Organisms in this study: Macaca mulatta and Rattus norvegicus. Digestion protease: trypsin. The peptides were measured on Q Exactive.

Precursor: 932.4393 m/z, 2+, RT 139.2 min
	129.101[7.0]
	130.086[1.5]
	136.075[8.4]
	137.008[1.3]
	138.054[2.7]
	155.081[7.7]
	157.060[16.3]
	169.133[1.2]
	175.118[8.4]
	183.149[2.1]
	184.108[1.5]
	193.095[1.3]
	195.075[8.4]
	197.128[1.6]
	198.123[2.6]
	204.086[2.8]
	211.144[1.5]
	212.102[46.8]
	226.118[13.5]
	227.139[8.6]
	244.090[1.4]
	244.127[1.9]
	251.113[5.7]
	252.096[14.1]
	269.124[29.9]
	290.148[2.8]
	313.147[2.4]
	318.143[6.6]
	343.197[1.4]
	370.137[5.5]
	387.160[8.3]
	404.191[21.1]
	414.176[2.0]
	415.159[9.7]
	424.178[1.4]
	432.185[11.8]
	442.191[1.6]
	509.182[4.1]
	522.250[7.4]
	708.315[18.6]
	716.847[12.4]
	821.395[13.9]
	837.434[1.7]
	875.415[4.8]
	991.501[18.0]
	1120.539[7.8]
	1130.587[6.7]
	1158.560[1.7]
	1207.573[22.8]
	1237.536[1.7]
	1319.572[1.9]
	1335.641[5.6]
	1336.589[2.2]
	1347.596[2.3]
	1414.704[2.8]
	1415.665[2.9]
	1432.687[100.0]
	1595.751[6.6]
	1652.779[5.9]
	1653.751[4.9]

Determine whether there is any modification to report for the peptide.
None.

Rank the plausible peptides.
NPGYPQSEGLLGECMIR, probability 99%

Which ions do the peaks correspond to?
[(136.08, "imm(Y)"), (155.08, "internal PG"), (175.12, "y1"), (184.11, "a2"), (195.08, "b2-NH3"), (198.12, "internal PQ-CO"), (212.10, "b2"), (226.12, "internal PQ"), (251.11, "b3-H2O"), (252.10, "b3-NH3"), (269.12, "b3"), (313.15, "internal PQS"), (318.14, "internal PGY"), (404.19, "a4"), (414.18, "b4-H2O"), (415.16, "b4-NH3"), (432.19, "b4"), (442.19, "internal PQSE"), (522.25, "y4"), (708.32, "y6"), (716.85, "y13 2+"), (821.40, "y7"), (875.42, "y16 2+"), (991.50, "y9"), (1120.54, "y10"), (1207.57, "y11"), (1335.64, "y12"), (1415.67, "y13-NH3"), (1432.69, "y13"), (1595.75, "y14"), (1652.78, "y15")]